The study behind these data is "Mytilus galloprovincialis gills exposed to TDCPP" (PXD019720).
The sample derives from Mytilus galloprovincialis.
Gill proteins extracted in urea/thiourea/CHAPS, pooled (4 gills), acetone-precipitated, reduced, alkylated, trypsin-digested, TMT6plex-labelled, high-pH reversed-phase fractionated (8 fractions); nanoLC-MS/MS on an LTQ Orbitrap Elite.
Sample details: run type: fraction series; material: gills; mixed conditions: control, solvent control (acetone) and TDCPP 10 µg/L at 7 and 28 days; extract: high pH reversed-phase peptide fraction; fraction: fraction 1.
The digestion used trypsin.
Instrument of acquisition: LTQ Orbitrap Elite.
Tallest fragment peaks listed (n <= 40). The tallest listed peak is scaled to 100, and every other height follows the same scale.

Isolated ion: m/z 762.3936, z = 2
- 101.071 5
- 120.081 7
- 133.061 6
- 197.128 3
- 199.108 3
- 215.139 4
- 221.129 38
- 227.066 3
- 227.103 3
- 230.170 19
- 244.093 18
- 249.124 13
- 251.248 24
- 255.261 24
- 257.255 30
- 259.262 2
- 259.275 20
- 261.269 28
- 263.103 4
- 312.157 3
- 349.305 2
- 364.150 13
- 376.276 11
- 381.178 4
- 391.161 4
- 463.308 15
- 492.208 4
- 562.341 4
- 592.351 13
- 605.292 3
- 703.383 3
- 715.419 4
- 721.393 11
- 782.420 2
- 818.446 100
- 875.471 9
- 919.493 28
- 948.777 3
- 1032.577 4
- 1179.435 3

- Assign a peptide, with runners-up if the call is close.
  TFDQLTPEESK[TMT6plex] [99%]

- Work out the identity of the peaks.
  y(1): 376.276
y(2): 463.308
y(3): 592.351
y(4): 721.393
y(5): 818.446
y(6): 919.493
y(7): 1032.577
b(2): 249.124
b(3): 364.150
b(4): 492.208
b(5): 605.292
y(4)-H2O: 703.383
a(2): 221.129
internal-LT-H2O: 197.128
internal-TP: 199.108
internal-LT: 215.139
internal-PE: 227.103
internal-DQ: 244.093
internal-FD: 263.103
internal-FDQ: 391.161
Imm-Q: 101.071
Imm-F: 120.081
cleaved tag: 230.170

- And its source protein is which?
  Reticulocalbin-3 (MGAL_10B092212B, A0A8B6GTW9), residues 92 to 102.

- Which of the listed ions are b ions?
  b2, b3, b4 and b5.

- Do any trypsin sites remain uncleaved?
  Missed sites: 0.